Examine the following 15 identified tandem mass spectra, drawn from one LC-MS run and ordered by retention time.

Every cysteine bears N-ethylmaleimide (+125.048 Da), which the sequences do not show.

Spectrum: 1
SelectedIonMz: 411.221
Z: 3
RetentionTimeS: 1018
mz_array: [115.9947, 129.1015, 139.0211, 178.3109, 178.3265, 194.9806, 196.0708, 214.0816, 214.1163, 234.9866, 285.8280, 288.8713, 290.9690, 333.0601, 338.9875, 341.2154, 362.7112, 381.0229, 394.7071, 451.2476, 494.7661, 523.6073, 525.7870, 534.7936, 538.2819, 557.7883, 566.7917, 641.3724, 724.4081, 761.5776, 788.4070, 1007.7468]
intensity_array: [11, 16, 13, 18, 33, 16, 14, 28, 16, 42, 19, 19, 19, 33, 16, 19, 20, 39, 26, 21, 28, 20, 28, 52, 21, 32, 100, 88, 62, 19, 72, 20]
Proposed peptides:
#1 VGSSIM[+15.9949]GSRPPK (confidence 99%)
PTMs: oxidation on M6; Chemical formula: C51H90N16O17S; Intensity explained: 57%; Residues whose order the peaks leave open: G7-R9, P10-K12
Ion assignments: a2 at 129.1015, y3 at 341.2154, y7-CH4SO 2+ at 362.7112, y7 2+ at 394.7071, y8 2+ at 451.2476, y9 2+ at 494.7661, y11-CH4SO 2+ at 534.7936, y10 2+ at 538.2819, y11-H2O 2+ at 557.7883, y11 2+ at 566.7917, y6 at 641.3724, y7-CH4SO at 724.4081, y7 at 788.4070

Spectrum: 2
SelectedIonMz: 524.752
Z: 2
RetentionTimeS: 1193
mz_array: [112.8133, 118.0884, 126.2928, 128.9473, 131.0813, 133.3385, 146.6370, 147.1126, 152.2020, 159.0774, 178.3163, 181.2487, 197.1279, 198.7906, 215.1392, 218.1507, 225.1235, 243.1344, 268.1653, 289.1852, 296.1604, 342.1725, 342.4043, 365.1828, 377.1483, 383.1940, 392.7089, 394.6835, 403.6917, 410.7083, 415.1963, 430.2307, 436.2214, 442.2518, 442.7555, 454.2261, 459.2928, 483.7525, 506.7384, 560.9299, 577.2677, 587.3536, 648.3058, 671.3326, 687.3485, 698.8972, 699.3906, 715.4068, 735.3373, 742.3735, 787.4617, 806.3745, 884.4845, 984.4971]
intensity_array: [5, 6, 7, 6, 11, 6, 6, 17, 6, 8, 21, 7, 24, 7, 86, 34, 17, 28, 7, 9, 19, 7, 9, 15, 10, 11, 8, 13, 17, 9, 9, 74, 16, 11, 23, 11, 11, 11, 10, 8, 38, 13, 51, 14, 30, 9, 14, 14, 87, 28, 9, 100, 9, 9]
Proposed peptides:
#1 ELASAM[+15.9949]PDAK (confidence 99%)
PTMs: oxidation on M6; Chemical formula: C43H73N11O17S; Intensity explained: 62%; Residues whose order the peaks leave open: E1-L2, P7-D8
Ion assignments: int(AS-CO) at 131.0813, y1 at 147.1126, int(AS) at 159.0774, a2 at 215.1392, y2 at 218.1507, b2-H2O at 225.1235, b2 at 243.1344, b3-H2O at 296.1604, int(ASAM[+15.9949]) at 377.1483, b4-H2O at 383.1940, y8-H2O 2+ at 394.6835, y8 2+ at 403.6917, y4 at 430.2307, y5 at 577.2677, y6 at 648.3058, y7 at 735.3373, y8-CH4SO at 742.3735, y8 at 806.3745

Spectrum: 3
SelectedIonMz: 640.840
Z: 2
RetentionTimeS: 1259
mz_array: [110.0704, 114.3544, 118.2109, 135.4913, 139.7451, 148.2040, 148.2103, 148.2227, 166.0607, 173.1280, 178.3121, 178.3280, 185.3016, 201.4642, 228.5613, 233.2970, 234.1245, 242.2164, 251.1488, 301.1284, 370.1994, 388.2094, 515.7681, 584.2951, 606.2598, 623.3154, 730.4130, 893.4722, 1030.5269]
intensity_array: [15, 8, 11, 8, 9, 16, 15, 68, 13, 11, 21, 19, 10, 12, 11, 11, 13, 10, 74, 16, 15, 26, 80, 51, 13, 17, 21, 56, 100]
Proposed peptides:
#1 LHHYAAGIEAAK (confidence 90%)
PTMs: none; Chemical formula: C58H89N17O16; Intensity explained: 61%; Residues whose order the peaks leave open: A5-K12
Ion assignments: H immonium at 110.0704, b2 at 251.1488, int(HY) at 301.1284, b3-H2O at 370.1994, b3 at 388.2094, y10 2+ at 515.7681, y11 2+ at 584.2951, y8 at 730.4130, y9 at 893.4722, y10 at 1030.5269

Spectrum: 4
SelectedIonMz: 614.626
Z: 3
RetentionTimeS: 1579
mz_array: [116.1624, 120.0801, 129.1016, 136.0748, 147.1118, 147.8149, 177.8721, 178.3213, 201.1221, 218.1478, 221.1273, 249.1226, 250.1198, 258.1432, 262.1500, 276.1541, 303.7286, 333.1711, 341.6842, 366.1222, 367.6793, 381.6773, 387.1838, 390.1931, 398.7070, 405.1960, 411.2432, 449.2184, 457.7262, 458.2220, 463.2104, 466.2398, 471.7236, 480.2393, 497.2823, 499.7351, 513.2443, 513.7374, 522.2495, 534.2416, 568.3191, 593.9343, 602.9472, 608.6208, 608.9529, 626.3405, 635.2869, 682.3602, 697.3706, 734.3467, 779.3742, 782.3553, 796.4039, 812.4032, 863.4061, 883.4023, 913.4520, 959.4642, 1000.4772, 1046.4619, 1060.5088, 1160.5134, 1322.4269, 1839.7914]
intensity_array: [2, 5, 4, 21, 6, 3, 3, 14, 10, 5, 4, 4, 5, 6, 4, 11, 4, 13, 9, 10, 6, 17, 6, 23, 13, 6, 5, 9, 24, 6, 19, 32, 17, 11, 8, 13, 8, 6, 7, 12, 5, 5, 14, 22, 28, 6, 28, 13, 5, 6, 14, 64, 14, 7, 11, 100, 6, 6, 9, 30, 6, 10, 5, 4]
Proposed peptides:
#1 RKPDANNYTFTEEEK (confidence 99%)
PTMs: none; Chemical formula: C79H120N22O29; Intensity explained: 65%; Residues whose order the peaks leave open: R1-D4
Ion assignments: F immonium at 120.0801, y1-H2O at 129.1016, Y immonium at 136.0748, y1 at 147.1118, int(TF-CO) at 221.1273, int(TF) at 249.1226, y2-H2O at 258.1432, y2 at 276.1541, b6-NH3 2+ at 333.1711, b6 2+ at 341.6842, y3-H2O at 387.1838, b7-NH3 2+ at 390.1931, b7 2+ at 398.7070, y3 at 405.1960, b8-NH3 2+ at 471.7236, b8 2+ at 480.2393, b4 at 497.2823, b9-NH3 2+ at 522.2495, y4 at 534.2416, b5 at 568.3191, p-H2O 3+ at 608.6208, p-NH3 3+ at 608.9529, y5 at 635.2869, b6 at 682.3602, b7-NH3 at 779.3742, y6 at 782.3553, b7 at 796.4039, y7 at 883.4023, b8 at 959.4642, y8 at 1046.4619, b9 at 1060.5088, y9 at 1160.5134

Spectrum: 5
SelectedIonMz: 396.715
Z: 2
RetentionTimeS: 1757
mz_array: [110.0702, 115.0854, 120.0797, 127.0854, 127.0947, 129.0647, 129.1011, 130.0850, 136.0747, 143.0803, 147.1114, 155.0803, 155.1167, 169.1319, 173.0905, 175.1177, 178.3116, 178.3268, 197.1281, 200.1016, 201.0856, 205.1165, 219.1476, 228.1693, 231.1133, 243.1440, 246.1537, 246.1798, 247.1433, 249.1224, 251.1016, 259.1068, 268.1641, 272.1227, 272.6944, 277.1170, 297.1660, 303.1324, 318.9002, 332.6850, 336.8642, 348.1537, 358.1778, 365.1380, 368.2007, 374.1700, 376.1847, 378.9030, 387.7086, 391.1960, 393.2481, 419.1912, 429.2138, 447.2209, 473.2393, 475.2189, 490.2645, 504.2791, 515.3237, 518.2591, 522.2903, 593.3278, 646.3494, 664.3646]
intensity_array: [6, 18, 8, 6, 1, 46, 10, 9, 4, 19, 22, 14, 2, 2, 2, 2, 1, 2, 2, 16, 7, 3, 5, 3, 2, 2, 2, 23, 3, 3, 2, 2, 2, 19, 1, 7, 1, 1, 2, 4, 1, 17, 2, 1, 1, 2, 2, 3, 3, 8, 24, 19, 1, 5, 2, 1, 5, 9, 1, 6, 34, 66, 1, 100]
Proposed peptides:
#1 GAAAEFVK (confidence 99%)
PTMs: none; Chemical formula: C36H57N9O11; Intensity explained: 85%; Residues whose order the peaks leave open: none
Ion assignments: int(AA-CO) at 115.0854, F immonium at 120.0797, b2 at 129.0647, y1-H2O at 129.1011, y1-NH3 at 130.0850, int(AA) at 143.0803, y1 at 147.1114, int(AE-CO) at 173.0905, b3 at 200.1016, int(AE) at 201.0856, int(FV-CO) at 219.1476, y2-H2O at 228.1693, y2 at 246.1798, int(FV) at 247.1433, int(EF-CO) at 249.1224, int(EF-H2O) at 259.1068, int(AAE) at 272.1227, int(EF) at 277.1170, y5 2+ at 297.1660, y6 2+ at 332.6850, int(AEF) at 348.1537, y7 2+ at 368.2007, int(EFV) at 376.1847, p-H2O 2+ at 387.7086, y3 at 393.2481, int(AAEF) at 419.1912, int(AEFV) at 447.2209, y4-H2O at 504.2791, y4 at 522.2903, y5 at 593.3278, y6-H2O at 646.3494, y6 at 664.3646

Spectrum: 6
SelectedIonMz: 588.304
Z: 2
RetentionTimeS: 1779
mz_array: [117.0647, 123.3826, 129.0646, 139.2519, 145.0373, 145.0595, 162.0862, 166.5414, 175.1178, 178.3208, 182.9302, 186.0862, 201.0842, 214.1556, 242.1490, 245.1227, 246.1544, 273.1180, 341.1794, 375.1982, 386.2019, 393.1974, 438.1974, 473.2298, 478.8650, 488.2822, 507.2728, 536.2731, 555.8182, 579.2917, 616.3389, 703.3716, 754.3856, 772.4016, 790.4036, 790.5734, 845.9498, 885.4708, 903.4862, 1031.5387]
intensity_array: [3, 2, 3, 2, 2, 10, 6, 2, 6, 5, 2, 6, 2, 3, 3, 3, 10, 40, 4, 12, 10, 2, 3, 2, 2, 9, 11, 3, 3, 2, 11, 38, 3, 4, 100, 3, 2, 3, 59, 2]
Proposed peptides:
#1 SGQLSSQIEAR (confidence 99%)
PTMs: none; Chemical formula: C47H82N16O19; Intensity explained: 89%; Residues whose order the peaks leave open: S1-G2
Ion assignments: a2 at 117.0647, b2 at 145.0595, y1 at 175.1178, int(GQ) at 186.0862, int(EA) at 201.0842, int(QL-CO) at 214.1556, int(QL) at 242.1490, a3 at 245.1227, y2 at 246.1544, b3 at 273.1180, y3 at 375.1982, b4 at 386.2019, b5 at 473.2298, y4 at 488.2822, y9-H2O 2+ at 507.2728, y10-NH3 2+ at 536.2731, p-H2O 2+ at 579.2917, y5 at 616.3389, y6 at 703.3716, y7-H2O at 772.4016, y7 at 790.4036, y8-H2O at 885.4708, y8 at 903.4862, y9 at 1031.5387

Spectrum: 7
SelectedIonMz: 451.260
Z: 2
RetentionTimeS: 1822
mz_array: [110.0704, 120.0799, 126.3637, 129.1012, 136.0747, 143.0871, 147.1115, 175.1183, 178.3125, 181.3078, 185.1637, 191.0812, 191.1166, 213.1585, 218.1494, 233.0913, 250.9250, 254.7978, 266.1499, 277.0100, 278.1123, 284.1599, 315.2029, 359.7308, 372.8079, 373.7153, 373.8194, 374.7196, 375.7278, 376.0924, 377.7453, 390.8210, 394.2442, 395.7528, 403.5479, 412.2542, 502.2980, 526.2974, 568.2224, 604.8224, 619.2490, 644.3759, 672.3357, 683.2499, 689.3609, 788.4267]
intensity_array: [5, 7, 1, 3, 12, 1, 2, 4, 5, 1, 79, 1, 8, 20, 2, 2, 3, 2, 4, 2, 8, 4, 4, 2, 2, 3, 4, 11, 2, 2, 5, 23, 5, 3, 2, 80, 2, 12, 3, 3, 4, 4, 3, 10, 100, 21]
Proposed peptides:
#1 LVYNPPAK (confidence 99%)
PTMs: none; Chemical formula: C43H68N10O11; Intensity explained: 73%; Residues whose order the peaks leave open: none
Ion assignments: y1-H2O at 129.1012, Y immonium at 136.0747, y1 at 147.1115, a2 at 185.1637, b2 at 213.1585, y2 at 218.1494, int(PPA) at 266.1499, int(YN) at 278.1123, y3 at 315.2029, y4-H2O at 394.2442, y4 at 412.2542, y5 at 526.2974, y6-NH3 at 672.3357, y6 at 689.3609, y7 at 788.4267

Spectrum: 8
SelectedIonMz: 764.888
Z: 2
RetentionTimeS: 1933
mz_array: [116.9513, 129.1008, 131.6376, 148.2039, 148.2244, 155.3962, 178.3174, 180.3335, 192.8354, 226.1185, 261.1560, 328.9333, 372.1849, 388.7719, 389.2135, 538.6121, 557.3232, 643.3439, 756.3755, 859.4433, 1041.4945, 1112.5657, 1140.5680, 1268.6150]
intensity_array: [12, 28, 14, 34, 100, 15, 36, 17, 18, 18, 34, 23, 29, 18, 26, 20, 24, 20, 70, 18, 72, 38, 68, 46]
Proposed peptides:
#1 NEGDRVGEALVQNK (confidence 90%)
PTMs: none; Chemical formula: C62H105N21O24; Intensity explained: 57%; Residues whose order the peaks leave open: N1-E2, G3-D4, R5-L10, N13-K14
Ion assignments: y1-H2O at 129.1008, y2 at 261.1560, y3-NH3 at 372.1849, y3 at 389.2135, y10 2+ at 557.3232, y12 2+ at 643.3439, p-NH3 2+ at 756.3755, b10 at 1041.4945, a11 at 1112.5657, b11 at 1140.5680, b12 at 1268.6150

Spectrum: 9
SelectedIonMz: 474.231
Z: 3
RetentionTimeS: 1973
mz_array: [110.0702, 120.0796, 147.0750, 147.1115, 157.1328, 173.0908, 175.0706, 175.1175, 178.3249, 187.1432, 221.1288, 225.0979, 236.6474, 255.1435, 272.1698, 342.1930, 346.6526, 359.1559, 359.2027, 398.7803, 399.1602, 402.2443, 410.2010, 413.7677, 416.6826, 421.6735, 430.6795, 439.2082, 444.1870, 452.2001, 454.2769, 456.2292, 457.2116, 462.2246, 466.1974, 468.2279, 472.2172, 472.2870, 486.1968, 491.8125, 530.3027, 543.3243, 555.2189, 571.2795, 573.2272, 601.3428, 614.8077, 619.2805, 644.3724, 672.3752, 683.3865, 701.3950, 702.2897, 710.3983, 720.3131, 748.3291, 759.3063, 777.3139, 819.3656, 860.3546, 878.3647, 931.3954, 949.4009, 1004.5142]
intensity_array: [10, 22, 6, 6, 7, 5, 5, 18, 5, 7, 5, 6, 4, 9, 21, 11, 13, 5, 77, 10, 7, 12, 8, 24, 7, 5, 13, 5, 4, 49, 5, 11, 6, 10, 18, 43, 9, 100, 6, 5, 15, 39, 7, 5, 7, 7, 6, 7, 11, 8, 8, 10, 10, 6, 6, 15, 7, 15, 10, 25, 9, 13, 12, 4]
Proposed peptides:
#1 SSSHSSFGTALSPR (confidence 99%)
PTMs: none; Chemical formula: C59H93N19O22; Intensity explained: 66%; Residues whose order the peaks leave open: S3-H4
Ion assignments: H immonium at 110.0702, F immonium at 120.0796, a2 at 147.0750, int(TA) at 173.0908, b2 at 175.0706, y1 at 175.1175, int(SH) at 225.0979, y4 2+ at 236.6474, y2-NH3 at 255.1435, y2 at 272.1698, y7-H2O 2+ at 342.1930, y3 at 359.2027, b4 at 399.1602, b9-H2O 2+ at 430.6795, y4-H2O at 454.2769, b10-H2O 2+ at 466.1974, p-H2O 3+ at 468.2279, y4 at 472.2870, b5 at 486.1968, y5 at 543.3243, b6-H2O at 555.2189, b6 at 573.2272, y12-H2O 2+ at 614.8077, y6 at 644.3724, y7-H2O at 683.3865, y7 at 701.3950, b7-H2O at 702.2897, b8-H2O at 759.3063, b8 at 777.3139, b9-H2O at 860.3546, b9 at 878.3647, b10-H2O at 931.3954, b10 at 949.4009, y10-H2O at 1004.5142

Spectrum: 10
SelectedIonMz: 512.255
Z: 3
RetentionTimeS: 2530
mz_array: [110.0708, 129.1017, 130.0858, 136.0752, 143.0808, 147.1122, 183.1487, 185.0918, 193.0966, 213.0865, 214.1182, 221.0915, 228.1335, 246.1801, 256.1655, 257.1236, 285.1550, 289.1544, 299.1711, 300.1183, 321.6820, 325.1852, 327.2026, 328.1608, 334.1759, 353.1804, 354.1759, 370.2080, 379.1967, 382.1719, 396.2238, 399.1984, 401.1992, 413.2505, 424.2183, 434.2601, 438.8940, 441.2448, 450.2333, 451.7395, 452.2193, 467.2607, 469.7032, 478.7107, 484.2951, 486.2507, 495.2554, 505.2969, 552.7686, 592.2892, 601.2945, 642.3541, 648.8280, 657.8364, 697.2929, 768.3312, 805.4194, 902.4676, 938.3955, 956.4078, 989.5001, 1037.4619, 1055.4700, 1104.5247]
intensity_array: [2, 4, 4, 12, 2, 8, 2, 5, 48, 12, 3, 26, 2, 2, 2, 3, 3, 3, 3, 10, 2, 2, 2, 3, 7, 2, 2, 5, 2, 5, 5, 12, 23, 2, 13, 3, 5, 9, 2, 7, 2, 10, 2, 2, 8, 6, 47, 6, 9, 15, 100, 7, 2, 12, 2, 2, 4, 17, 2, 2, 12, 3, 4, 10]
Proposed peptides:
#1 GYLPDSPYHASTVK (confidence 99%)
PTMs: none; Chemical formula: C70H103N17O22; Intensity explained: 77%; Residues whose order the peaks leave open: G1-Y2, S11-T12
Ion assignments: H immonium at 110.0708, y1-H2O at 129.1017, y1-NH3 at 130.0858, Y immonium at 136.0752, y1 at 147.1122, int(SP) at 185.0918, a2 at 193.0966, int(PD) at 213.0865, b2 at 221.0915, y2 at 246.1801, int(PDS) at 300.1183, y6 2+ at 321.6820, b3 at 334.1759, y11 3+ at 401.1992, y4 at 434.2601, y12 3+ at 438.8940, y8 2+ at 451.7395, y9-H2O 2+ at 486.2507, y9 2+ at 495.2554, y5 at 505.2969, y10 2+ at 552.7686, y11-H2O 2+ at 592.2892, y11 2+ at 601.2945, y6 at 642.3541, y12-H2O 2+ at 648.8280, y12 2+ at 657.8364, int(PDSPYH) at 697.2929, y7 at 805.4194, y8 at 902.4676, y9 at 989.5001, y10 at 1104.5247

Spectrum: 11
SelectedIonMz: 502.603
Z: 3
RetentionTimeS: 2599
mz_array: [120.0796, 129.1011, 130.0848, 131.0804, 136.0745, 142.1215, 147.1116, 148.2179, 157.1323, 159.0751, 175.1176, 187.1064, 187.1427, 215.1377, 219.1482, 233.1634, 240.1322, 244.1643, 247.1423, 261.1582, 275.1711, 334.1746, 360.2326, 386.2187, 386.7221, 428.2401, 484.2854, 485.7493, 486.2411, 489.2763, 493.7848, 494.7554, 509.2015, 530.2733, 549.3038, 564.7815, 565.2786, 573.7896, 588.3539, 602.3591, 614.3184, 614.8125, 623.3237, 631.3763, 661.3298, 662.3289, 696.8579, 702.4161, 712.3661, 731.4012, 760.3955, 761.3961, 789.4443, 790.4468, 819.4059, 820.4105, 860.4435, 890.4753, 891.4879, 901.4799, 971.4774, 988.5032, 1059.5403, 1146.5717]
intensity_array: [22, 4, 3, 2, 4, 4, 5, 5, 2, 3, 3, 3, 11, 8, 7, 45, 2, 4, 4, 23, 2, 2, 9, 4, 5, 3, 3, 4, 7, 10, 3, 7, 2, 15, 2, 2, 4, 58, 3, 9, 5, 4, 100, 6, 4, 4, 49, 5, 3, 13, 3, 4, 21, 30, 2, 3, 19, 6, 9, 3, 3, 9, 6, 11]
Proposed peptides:
#1 IFVSAQEEIEGRK (confidence 99%)
PTMs: none; Chemical formula: C66H108N18O22; Intensity explained: 71%; Residues whose order the peaks leave open: G11-R12
Ion assignments: F immonium at 120.0796, y1-H2O at 129.1011, y1-NH3 at 130.0848, int(SA-CO) at 131.0804, y1 at 147.1116, int(SA) at 159.0751, int(VS) at 187.1064, int(FV-CO) at 219.1482, a2 at 233.1634, int(FV) at 247.1423, b2 at 261.1582, int(FVS) at 334.1746, y8-H2O 2+ at 485.7493, y8-NH3 2+ at 486.2411, y4 at 489.2763, y8 2+ at 494.7554, y9 2+ at 530.2733, y10-H2O 2+ at 564.7815, y10-NH3 2+ at 565.2786, y10 2+ at 573.7896, y5 at 602.3591, y11-H2O 2+ at 614.3184, y11-NH3 2+ at 614.8125, y11 2+ at 623.3237, y12 2+ at 696.8579, y6 at 731.4012, y7 at 860.4435, y8-NH3 at 971.4774, y8 at 988.5032, y9 at 1059.5403, b10 at 1146.5717

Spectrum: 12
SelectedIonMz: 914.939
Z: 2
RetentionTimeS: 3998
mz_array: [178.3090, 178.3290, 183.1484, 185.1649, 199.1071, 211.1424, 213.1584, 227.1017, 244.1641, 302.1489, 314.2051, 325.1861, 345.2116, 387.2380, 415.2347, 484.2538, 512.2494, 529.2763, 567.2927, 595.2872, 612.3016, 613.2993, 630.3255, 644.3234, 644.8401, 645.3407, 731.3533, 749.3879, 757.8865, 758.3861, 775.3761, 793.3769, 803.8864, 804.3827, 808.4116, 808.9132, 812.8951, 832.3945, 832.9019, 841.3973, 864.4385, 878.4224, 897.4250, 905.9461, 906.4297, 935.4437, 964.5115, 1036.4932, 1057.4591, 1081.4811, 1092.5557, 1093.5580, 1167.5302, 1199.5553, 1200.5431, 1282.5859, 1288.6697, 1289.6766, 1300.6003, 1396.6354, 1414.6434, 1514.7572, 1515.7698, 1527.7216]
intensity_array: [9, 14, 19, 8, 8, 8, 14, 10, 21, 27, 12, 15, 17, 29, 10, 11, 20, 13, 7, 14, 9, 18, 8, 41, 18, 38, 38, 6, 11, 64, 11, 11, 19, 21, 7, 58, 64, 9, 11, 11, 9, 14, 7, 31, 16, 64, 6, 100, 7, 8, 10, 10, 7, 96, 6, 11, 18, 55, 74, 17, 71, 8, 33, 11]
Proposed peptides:
#1 FGPLNTYTGFSPSDTPK (confidence 99%)
PTMs: none; Chemical formula: C84H121N19O27; Intensity explained: 64%; Residues whose order the peaks leave open: P12-D14, P16-K17
Ion assignments: int(PL-CO) at 183.1484, int(TP) at 199.1071, int(PL) at 211.1424, y2 at 244.1641, b3 at 302.1489, int(PLN) at 325.1861, y3 at 345.2116, a4 at 387.2380, b4 at 415.2347, b5-NH3 at 512.2494, b5 at 529.2763, b6-NH3 at 613.2993, b6 at 630.3255, y6 at 644.3234, y7 at 731.3533, b7-H2O at 775.3761, b7 at 793.3769, y15-H2O 2+ at 803.8864, y15-NH3 2+ at 804.3827, y15 2+ at 812.8951, y16-H2O 2+ at 832.3945, y16-NH3 2+ at 832.9019, y16 2+ at 841.3973, y8 at 878.4224, p-NH3 2+ at 906.4297, y9 at 935.4437, y10 at 1036.4932, b10-NH3 at 1081.4811, b11-H2O at 1167.5302, y11 at 1199.5553, y12 at 1300.6003, y13-H2O at 1396.6354, y13 at 1414.6434, y14 at 1527.7216

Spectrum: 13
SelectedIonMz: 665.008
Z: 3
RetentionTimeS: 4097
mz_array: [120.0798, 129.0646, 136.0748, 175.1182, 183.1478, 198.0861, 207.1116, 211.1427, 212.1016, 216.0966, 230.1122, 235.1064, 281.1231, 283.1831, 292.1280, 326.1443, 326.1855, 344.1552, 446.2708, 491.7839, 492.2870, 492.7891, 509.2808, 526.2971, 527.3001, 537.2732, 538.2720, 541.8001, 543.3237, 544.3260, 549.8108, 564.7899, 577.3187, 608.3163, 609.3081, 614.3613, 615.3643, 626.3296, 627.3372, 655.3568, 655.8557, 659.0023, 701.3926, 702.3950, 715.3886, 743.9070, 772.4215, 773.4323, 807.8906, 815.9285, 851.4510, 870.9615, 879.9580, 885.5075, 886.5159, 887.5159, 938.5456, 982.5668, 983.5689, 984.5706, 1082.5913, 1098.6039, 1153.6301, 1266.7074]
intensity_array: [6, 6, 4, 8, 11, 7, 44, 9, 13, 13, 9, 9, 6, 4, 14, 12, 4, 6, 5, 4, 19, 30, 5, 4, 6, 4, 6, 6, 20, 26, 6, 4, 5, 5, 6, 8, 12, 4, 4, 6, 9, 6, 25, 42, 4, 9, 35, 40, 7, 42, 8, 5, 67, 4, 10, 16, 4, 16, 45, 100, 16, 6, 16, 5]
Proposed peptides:
#1 SFGASGGYIAGSHELISALR (confidence 99%)
PTMs: none; Chemical formula: C88H137N25O28; Intensity explained: 33%; Residues whose order the peaks leave open: S1-F2, S5-G6, G11-S12, H13-I16, S17-L19
Ion assignments: F immonium at 120.0798, Y immonium at 136.0748, y1 at 175.1182, int(GAS-H2O) at 198.0861, a2 at 207.1116, int(GAS) at 216.0966, b2 at 235.1064, b3 at 292.1280, y4 at 446.2708, y10 2+ at 541.8001, y11 2+ at 577.3187, p-H2O 3+ at 659.0023, y13 2+ at 715.3886, y14 2+ at 743.9070, y16 2+ at 815.9285, y17 2+ at 851.4510, y18-H2O 2+ at 870.9615, y18 2+ at 879.9580, y8 at 938.5456, y10 at 1082.5913, y11 at 1153.6301, y12 at 1266.7074

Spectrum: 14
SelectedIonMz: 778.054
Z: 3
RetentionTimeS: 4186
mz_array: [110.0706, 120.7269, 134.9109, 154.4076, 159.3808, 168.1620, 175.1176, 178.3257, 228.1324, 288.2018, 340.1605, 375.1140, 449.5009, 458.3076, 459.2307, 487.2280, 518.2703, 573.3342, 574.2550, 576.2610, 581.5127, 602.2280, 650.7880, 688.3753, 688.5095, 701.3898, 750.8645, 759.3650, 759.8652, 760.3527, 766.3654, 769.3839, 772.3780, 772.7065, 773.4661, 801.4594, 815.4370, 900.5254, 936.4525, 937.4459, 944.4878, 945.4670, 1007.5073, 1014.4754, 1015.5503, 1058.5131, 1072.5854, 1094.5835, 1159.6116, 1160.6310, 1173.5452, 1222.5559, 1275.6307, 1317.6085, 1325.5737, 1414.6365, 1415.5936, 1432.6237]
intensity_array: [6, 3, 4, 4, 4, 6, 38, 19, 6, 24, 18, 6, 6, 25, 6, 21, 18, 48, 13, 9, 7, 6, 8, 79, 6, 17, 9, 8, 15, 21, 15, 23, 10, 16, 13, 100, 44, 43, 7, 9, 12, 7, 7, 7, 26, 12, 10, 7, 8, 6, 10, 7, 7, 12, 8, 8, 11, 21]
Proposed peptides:
#1 RFVDGLIVDGSDNENQDGLIR (confidence 99%)
PTMs: none; Chemical formula: C98H158N30O36; Intensity explained: 70%; Residues whose order the peaks leave open: R1-D4, G5-L6, G18-L19
Ion assignments: y1 at 175.1176, y2 at 288.2018, int(DGSD) at 375.1140, y4 at 458.3076, b4 at 518.2703, y5 at 573.3342, y12-NH3 2+ at 650.7880, b6 at 688.3753, y6 at 701.3898, b14 2+ at 759.3650, b14 2+ iso1 at 759.8652, p-NH3 3+ at 772.3780, p-NH3 3+ iso1 at 772.7065, a7 at 773.4661, b7 at 801.4594, y7 at 815.4370, b8 at 900.5254, y8 at 944.4878, b19-NH3 2+ at 1014.4754, b9 at 1015.5503, y9 at 1058.5131, b10 at 1072.5854, b11 at 1159.6116, y10 at 1173.5452, y12 at 1317.6085, y13-H2O at 1414.6365, y13-NH3 at 1415.5936, y13 at 1432.6237

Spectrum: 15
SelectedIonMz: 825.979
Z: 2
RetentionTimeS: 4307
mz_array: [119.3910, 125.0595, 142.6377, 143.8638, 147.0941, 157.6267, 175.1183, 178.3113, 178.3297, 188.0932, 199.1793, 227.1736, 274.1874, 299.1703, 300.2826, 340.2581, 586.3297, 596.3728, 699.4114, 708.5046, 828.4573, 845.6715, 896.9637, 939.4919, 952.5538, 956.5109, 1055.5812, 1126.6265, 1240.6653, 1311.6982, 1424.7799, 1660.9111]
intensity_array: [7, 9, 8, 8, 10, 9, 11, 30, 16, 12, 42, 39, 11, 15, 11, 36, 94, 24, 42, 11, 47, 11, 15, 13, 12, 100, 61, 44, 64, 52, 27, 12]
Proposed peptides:
#1 IILANAVQELPQSVR (confidence 99%)
PTMs: none; Chemical formula: C73H127N21O22; Intensity explained: 81%; Residues whose order the peaks leave open: P11-S13
Ion assignments: y1 at 175.1183, a2 at 199.1793, b2 at 227.1736, y2 at 274.1874, int(LAN) at 299.1703, b3 at 340.2581, y5 at 586.3297, b6 at 596.3728, y6 at 699.4114, y7 at 828.4573, y8-NH3 at 939.4919, b9 at 952.5538, y8 at 956.5109, y9 at 1055.5812, y10 at 1126.6265, y11 at 1240.6653, y12 at 1311.6982, y13 at 1424.7799

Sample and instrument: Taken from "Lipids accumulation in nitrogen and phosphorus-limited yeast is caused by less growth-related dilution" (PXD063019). Species in the dataset: Yarrowia lipolytica and Rhodotorula toruloides. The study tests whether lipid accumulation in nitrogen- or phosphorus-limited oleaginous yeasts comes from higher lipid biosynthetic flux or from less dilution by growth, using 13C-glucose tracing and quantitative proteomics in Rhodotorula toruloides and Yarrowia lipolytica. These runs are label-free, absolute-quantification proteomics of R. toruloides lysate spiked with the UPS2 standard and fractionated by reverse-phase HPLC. The sample was digested using trypsin. Spectra were acquired by HCD fragmentation.